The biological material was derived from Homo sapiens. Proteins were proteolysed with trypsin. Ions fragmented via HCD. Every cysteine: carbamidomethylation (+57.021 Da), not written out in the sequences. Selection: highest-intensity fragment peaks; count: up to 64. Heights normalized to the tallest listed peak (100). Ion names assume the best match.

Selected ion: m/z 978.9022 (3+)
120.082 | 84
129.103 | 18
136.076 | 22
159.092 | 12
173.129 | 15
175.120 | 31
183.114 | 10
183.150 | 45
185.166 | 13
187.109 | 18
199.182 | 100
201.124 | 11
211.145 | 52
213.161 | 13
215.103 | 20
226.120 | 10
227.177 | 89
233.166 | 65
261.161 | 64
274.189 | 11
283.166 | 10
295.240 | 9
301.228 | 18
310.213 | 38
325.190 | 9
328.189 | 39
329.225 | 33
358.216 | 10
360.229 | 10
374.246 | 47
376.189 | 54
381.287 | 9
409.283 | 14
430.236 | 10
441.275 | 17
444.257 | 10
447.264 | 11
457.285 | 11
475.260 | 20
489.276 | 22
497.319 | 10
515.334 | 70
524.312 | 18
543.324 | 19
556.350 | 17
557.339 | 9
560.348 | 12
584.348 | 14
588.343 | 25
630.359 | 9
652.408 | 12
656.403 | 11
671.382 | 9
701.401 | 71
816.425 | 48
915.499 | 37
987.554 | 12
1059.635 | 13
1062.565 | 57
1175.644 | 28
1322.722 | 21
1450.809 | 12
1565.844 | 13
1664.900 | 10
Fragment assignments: 120.082 imm. F | 175.120 y1 | 183.150 internal PL-CO | 185.166 internal VL-CO | 187.109 internal DV-CO | 199.182 a2 | 211.145 internal PL | 213.161 internal VL | 215.103 internal DV | 227.177 b2 | 233.166 internal LF-CO | 261.161 internal LF | 274.189 y2 | 310.213 internal PLV | 328.189 internal LDV | 358.216 internal LFP | 360.229 internal VLF | 374.246 b3 | 376.189 internal FLD | 409.283 internal PLVV | 441.275 internal LDVL | 457.285 internal VLFP | 475.260 internal FLDV | 489.276 internal LFLD | 497.319 y4-H2O | 515.334 y4 | 524.312 internal PLVVD | 584.348 b5-H2O | 630.359 y5 | 652.408 internal PLVVDK | 701.401 y6 | 816.425 y7 | 915.499 y8 | 987.554 y17++ | 1062.565 y9 | 1175.644 y10 | 1322.722 y11 | 1450.809 y12 | 1565.844 y13 | 1664.900 y14
Best match: ILFLDVLFPLVVDKFLFVDADQIVR (confident)
PTMs: none
Cleavages seen: 16 of 24
Source protein: UDP-glucose:glycoprotein glucosyltransferase 1 (UGGT1, Q9NYU2)
Location: 1340-1364
Species: Homo sapiens
Precursor neutral mass: 2933.685 Da
Stretches of unproven order: L4-F8, P9-V11, Q22-I23